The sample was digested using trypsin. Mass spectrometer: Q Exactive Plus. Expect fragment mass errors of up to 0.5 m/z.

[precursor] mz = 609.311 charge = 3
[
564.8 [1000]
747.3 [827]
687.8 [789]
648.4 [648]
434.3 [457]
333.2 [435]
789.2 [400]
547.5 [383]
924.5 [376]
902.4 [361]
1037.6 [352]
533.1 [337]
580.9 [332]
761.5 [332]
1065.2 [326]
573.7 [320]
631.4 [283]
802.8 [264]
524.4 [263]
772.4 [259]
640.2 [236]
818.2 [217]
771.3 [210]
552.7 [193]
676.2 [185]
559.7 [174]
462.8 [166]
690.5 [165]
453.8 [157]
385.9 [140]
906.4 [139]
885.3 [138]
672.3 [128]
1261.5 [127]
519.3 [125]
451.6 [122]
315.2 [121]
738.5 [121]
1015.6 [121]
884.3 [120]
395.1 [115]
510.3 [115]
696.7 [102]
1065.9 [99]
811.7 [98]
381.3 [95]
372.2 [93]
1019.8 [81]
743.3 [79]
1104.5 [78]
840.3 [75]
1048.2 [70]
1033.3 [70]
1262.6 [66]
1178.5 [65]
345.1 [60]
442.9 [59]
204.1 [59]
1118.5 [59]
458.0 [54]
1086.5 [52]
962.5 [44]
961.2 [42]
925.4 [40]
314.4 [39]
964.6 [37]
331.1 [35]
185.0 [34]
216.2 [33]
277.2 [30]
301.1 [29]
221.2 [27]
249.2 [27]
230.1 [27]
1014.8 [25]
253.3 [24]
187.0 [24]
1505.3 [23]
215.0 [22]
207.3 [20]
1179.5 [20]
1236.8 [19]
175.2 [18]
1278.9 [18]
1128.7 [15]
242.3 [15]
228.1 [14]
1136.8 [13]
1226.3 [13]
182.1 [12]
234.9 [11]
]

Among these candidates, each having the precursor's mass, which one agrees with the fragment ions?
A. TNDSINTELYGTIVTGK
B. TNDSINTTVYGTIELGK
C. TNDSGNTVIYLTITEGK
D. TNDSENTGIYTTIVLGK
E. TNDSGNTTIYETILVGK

Result: C, TNDSGNTVIYLTITEGK. Matched b and y ions: 4 for A, 5 for B, 20 for C, 6 for D and 6 for E.

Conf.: 0.99
Interpreted peaks: 747.3 [b(14)++] | 687.8 [b(13)-H2O++] | 648.4 [y(6)] | 434.3 [y(4)] | 333.2 [y(3)] | 789.2 [b(8)] | 547.5 [y(5)] | 924.5 [y(8)] | 902.4 [b(9)] | 1037.6 [y(9)] | 533.1 [b(10)++] | 580.9 [b(11)-H2O++] | 761.5 [y(7)] | 1065.2 [b(10)] | 631.4 [y(6)-NH3 or b(12)-H2O++] | 802.8 [b(15)-H2O++] | 524.4 [b(10)-H2O++] | 640.2 [b(12)++] | 771.3 [b(8)-H2O] | 676.2 [y(12)++] | 462.8 [y(8)++] | 690.5 [b(7)] | 453.8 [y(8)-H2O++] | 672.3 [b(7)-H2O] | 519.3 [y(9)++] | 451.6 [b(9)++] | 315.2 [y(3)-H2O] | 738.5 [b(14)-H2O++] | 395.1 [b(8)++] | 510.3 [y(9)-H2O++] | 811.7 [b(15)++] | 381.3 [y(7)++] | 743.3 [y(7)-H2O] | 840.3 [b(16)++] | 1178.5 [b(11)] | 442.9 [b(9)-H2O++] | 204.1 [y(2)] | 925.4 [y(8) M+1] | 331.1 [b(3)] | 216.2 [b(2)] | 1179.5 [b(11) M+1] | 1136.8 [y(10)]